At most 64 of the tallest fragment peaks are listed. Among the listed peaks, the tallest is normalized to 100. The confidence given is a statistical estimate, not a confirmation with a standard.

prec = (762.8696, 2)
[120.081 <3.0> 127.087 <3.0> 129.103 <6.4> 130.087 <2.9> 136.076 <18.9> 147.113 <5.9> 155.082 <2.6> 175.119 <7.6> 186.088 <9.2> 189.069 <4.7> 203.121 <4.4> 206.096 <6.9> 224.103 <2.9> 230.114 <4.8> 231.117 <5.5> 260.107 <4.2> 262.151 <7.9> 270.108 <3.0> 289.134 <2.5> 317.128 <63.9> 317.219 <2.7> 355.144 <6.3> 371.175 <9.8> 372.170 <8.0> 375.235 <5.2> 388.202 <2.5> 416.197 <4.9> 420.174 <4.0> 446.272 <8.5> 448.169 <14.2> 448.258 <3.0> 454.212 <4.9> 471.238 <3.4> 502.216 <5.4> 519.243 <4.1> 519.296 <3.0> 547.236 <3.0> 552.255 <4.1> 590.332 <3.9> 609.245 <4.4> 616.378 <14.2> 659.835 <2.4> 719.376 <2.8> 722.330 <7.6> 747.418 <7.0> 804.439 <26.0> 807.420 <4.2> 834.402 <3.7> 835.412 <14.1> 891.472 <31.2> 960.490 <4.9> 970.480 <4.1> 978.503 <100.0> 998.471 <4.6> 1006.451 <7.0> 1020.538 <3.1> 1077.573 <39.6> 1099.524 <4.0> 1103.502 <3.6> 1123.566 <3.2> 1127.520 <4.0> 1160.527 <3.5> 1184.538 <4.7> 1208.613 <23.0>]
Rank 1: MGQMVSSGMGLALSR
Estimated confidence: secure
Close rivals: -
Elemental formula: C61H109N19O20S3
Monoisotopic mass: 1523.7258 Da
Intensity explained: 67%
Protein's organism: Dicentrarchus labrax
Observed mass: 1523.725 Da
Residues the ladder does not order: M1-G2, G10-L11
Ions assigned:
* 175.119 = y1
* 262.151 = y2
* 375.235 = y3
* 446.272 = y4
* 616.378 = y6
* 747.418 = y7
* 804.439 = y8
* 891.472 = y9
* 978.503 = y10
* 1077.573 = y11
* 1208.613 = y12
* 189.069 = b2
* 317.128 = b3
* 448.169 = b4
* 547.236 = b5
* 960.490 = y10-18
* 659.835 = y13-18(2+)
* 289.134 = a3
* 420.174 = a4
* 519.243 = a5
* 186.088 = internal GQ
* 203.121 = internal MV-28
* 231.117 = internal MV
* 260.107 = internal QM
* 416.197 = internal GQMV
Probably co-isolated: YRC(cam)ELLYEGPGDDEAAMGIK [z=3] - y1 147.113, y3 317.219, y4 448.258, y5 519.296, y6 590.332, b4 609.245, y7 719.376, b5 722.330, y8 834.402, b6 835.412, b7 998.471, y10 1006.451, y11 1103.502, b8 1127.520, y12 1160.527, b9 1184.538

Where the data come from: The sample was taken from Dicentrarchus labrax. Conditions of this sample: material: liver; time: 85 days of feeding. The proteins had been digested by trypsin. These spectra were measured on Q Exactive.